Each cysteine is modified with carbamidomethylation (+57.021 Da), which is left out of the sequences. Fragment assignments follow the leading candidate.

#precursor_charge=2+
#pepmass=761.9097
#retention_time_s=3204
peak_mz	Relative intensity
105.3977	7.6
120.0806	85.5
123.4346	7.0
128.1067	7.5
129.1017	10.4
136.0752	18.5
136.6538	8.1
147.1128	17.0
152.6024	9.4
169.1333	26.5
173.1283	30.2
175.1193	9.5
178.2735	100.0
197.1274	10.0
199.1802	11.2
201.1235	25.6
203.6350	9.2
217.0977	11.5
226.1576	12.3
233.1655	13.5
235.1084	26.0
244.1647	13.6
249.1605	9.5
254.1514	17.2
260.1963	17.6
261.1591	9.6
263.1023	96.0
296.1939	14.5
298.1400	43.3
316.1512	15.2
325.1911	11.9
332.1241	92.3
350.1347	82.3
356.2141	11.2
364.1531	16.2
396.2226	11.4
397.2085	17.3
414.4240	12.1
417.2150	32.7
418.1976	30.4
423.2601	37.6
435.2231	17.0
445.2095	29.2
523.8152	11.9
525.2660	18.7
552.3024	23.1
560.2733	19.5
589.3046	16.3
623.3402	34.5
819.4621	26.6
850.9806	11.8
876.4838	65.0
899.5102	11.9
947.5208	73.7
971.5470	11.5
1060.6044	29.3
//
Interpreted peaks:
- 147.1128: y1 +K
- 260.1963: y2 +L
- 423.2601: y3 +Y
- 552.3024: y4 +E
- 623.3402: y5 +A
- 819.4621: y7 +PV
- 876.4838: y8 +G
- 947.5208: y9 +A
- 1060.6044: y10 +L
- 263.1023: b2 +FD
- 350.1347: b3 +S
- 129.1017: y1-H2O
- 332.1241: b3-H2O
- 445.2095: b4-H2O
- 235.1084: a2
- 169.1333: int PV-CO
- 173.1283: int SL-CO
- 197.1274: int PV
- 201.1235: int SL
- 254.1514: int GPV
- 298.1400: int DSL-H2O
- 316.1512: int DSL
- 364.1531: int AEY
- 397.2085: int PVAE
- 560.2733: int PVAEY
- 120.0806: imm F
- 136.0752: imm Y
Match: FDSLLAGPVAEYLK
Conf.: very strong
Elemental formula: C72H111N15O21 | Calculated monoisotopic mass: 1521.8079 Da | Mass error: -2.0 ppm | Backbone bonds with an ion: 11 of 13 | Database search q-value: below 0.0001 | Organism: Homo sapiens | Precursor neutral mass: 1521.805 Da | Stretches of unproven order: F1-D2, P8-V9

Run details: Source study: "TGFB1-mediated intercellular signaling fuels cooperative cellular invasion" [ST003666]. The sample analysed here came from Homo sapiens. Experimental condition: material: conditioned medium; strain: leader subpopulation. Protease for the digest: trypsin. The fragmentation method was HCD, and the measurements were made on Thermo Orbitrap Fusion Lumos Tribrid.